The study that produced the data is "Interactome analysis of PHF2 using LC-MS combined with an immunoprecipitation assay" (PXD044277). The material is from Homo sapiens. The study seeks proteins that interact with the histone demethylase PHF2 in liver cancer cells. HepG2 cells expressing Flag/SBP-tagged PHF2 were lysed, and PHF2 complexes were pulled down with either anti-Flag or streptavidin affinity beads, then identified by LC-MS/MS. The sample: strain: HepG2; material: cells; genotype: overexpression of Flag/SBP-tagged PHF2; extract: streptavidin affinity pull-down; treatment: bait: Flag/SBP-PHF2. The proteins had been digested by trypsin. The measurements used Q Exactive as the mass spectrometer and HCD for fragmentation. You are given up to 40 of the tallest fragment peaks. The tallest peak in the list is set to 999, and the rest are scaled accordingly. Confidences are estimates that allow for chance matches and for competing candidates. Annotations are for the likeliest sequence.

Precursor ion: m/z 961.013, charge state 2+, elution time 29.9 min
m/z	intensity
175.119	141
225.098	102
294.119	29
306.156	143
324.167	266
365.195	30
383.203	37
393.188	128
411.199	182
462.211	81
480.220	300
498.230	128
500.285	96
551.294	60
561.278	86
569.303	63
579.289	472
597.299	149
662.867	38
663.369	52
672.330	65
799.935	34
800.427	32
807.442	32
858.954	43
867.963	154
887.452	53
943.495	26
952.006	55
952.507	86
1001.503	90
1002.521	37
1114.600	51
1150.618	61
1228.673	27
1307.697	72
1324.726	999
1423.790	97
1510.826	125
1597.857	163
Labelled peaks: 175.119 (y1), 225.098 (internal-HS), 306.156 (b3-H2O), 324.167 (b3), 383.203 (a4), 393.188 (b4-H2O), 411.199 (b4), 480.220 (b5-H2O), 498.230 (b5), 500.285 (y4), 569.303 (a6), 579.289 (b6-H2O), 597.299 (b6), 662.867 (y11²⁺), 663.369 (y11²⁺ iso1), 672.330 (y5), 800.427 (y6), 807.442 (b8), 858.954 (y15-H2O²⁺), 867.963 (y15²⁺), 887.452 (y7), 952.006 (p-H2O²⁺), 952.507 (p-NH3²⁺), 1001.503 (y8), 1307.697 (y11-NH3), 1324.726 (y11), 1423.790 (y12), 1510.826 (y13), 1597.857 (y14)
Candidate: SVHSSVPLLNSKD(cam)PIDR
Posterior probability: 0.85
Other contenders: SVHSSVPLLNSK(cam)DPIDR - 0.05
The fragments leave the site open.
Cleavages seen: 12 of 16
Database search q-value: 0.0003
Taxon: Homo sapiens
Neutral mass: 1920.011 Da